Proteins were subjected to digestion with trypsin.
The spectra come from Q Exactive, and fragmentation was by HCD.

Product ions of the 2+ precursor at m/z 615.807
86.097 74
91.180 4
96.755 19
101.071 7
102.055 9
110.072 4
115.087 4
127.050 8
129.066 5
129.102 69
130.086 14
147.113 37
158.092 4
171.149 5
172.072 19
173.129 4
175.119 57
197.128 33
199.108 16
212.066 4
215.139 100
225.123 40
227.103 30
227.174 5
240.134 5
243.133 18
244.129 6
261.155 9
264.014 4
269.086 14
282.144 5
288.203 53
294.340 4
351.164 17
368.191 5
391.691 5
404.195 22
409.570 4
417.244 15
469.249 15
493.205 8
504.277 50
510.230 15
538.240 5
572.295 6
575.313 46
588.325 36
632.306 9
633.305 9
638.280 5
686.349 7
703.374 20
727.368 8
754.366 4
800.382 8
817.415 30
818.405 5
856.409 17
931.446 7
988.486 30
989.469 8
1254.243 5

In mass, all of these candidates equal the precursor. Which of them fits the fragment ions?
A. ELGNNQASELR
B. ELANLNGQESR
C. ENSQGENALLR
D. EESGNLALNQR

A = ELGNNQASELR. b and y ions with a match: 10 for A, 3 for B, 2 for C and 1 for D.

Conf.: confident
Ions assigned:
86.097 Imm-L/I
101.071 Imm-Q
102.055 a(1)
158.092 y(1)-NH3
172.072 internal GN
175.119 y(1)
215.139 a(2)
225.123 b(2)-H2O
243.133 b(2)
282.144 b(3)-H2O
288.203 y(2)
417.244 y(3)
504.277 y(4)
510.230 b(5)-H2O
575.313 y(5)
638.280 b(6)-H2O
686.349 y(6)-NH3
703.374 y(6)
800.382 y(7)-NH3
817.415 y(7)
931.446 y(8)
988.486 y(9)